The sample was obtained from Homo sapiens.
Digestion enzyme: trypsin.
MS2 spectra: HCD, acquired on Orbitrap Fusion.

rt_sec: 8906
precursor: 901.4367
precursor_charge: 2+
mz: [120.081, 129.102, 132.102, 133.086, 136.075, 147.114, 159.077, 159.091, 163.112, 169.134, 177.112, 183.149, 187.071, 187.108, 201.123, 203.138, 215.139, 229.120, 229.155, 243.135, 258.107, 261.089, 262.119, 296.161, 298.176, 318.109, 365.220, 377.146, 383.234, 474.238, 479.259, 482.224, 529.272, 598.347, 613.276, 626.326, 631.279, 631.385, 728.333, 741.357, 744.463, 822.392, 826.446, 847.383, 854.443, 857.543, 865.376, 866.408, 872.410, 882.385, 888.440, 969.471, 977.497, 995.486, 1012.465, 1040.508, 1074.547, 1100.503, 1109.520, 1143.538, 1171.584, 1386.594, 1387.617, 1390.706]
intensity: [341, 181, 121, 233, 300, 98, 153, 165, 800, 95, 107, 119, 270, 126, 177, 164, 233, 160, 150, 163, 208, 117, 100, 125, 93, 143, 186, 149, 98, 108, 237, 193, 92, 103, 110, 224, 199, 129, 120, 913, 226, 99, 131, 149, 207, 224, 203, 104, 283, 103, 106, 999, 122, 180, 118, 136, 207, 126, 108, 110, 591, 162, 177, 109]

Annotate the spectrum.
120.08 is immonium F, 132.10 is y1, 203.14 is y2, 215.14 is a2, 243.14 is b2, 258.11 is internal AGE, 296.16 is b3-H2O, 318.11 is internal GEM, 365.22 is internal PPGL, 377.15 is internal NFD, 479.26 is internal PPGLN, 482.22 is b5-H2O, 613.28 is b6-H2O, 626.33 is internal PPGLNF, 631.28 is b6, 728.33 is b7, 977.50 is y9, 995.49 is b10, 1074.55 is y10, 1109.52 is b11, 1171.58 is y11

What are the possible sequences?
ELAGEMPPGLNFDLDAL
Confidence: almost certain
Could also be: -

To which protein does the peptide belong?
Peroxisomal biogenesis factor 19 (PEX19, P40855), residues 267 to 283.

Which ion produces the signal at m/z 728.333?
At m/z 728.333: b7, corresponding to the first 7 residues (ELAGEMP), charge 1+.